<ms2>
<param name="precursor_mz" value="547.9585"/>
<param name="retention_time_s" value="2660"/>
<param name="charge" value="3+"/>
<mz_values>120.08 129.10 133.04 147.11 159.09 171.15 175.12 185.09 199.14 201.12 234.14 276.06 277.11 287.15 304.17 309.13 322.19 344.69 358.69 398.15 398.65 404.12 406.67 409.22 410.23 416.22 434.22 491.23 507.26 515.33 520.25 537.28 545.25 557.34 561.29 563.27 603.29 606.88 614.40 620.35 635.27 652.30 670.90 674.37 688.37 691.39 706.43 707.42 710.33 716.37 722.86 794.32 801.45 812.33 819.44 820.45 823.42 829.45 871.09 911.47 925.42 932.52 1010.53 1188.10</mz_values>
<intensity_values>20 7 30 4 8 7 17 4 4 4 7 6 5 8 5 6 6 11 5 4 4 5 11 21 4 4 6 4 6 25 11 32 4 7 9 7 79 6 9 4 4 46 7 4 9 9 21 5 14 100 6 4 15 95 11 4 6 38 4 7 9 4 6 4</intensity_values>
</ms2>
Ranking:
  VVNH[Carbamidomethyl]IAQLFEEASK [tentative, 40%]
Neutral mass: 1640.854 Da
Peaks accounted for: {"immonium F": 120.08, "y1-H2O": 129.10, "y1": 147.11, "a2": 171.15, "b2": 199.14, "y2": 234.14, "b7²⁺": 410.23, "y4": 434.22, "b4": 507.26, "y5-H2O": 545.25, "y5": 563.27, "b5": 620.35, "b6": 691.39, "y6": 710.33, "b7": 819.44, "y7": 823.42}

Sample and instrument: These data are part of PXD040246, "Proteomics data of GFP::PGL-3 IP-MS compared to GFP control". organism=Caenorhabditis elegans. Experimental condition: material: embryos; treatment: heat stress (26 °C); extract: GFP-Trap immunoprecipitation. Proteolysis: trypsin. Peptides were fragmented with HCD and the spectra were recorded on Orbitrap Exploris 480.